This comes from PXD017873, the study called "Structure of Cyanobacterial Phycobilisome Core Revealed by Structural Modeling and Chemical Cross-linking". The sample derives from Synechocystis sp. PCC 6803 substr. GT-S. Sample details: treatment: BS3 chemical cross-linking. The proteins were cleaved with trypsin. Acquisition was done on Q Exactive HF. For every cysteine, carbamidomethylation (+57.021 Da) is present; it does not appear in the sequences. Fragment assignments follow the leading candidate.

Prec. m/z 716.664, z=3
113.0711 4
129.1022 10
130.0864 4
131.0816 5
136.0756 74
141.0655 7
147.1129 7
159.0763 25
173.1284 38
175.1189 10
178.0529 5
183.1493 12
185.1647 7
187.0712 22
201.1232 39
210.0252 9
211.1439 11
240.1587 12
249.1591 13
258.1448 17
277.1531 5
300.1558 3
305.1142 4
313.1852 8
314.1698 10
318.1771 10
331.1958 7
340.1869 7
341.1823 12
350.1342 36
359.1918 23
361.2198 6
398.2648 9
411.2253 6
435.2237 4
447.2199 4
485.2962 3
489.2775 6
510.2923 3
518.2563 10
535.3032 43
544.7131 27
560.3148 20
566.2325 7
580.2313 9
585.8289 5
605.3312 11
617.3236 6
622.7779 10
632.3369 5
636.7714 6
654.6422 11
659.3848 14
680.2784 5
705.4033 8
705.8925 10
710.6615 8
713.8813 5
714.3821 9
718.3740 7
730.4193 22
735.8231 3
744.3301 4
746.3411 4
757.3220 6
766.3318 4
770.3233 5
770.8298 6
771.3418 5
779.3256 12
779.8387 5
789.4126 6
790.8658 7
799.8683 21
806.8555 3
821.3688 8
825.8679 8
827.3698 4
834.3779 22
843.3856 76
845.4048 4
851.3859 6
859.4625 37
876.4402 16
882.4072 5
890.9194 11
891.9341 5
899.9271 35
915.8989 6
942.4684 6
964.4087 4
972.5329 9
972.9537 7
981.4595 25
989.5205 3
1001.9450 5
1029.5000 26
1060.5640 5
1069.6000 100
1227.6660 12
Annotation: 843.3856 y17^2+, 136.0756 immonium Y, 350.1342 b3, 899.9271 y18^2+, 981.4595 y19^2+, 159.0763 a2, 359.1918 SATV internal, 834.3779 y17-H2O^2+, 187.0712 b2, 799.8683 y16^2+, 258.1448 LSG internal, 876.4402 y9, 890.9194 y18-H2O^2+, 654.6422 y19^3+, 518.2563 y5, 318.1771 y3, 129.1022 y1-H2O, 710.6615 prec-H2O^3+, 972.9537 y19-NH3^2+, 790.8658 y16-H2O^2+, 718.3740 y7, 147.1129 y1, 789.4126 y8, 617.3236 y6, 131.0816 y2^2+, 1060.5640 y11, 447.2199 y4, 130.0864 y1-NH3, 300.1558 VAE internal, 989.5205 y10
Top candidate: GEYLSGSQLDALSATVAEGNK and a calcium ion in place of two protons (+37.947 Da), position not fixed by the fragments
Conf.: probable
From protein: C-phycocyanin beta subunit (cpcB, Q54714) | Protein's organism: Synechocystis sp. | Neutral mass: 2146.970 Da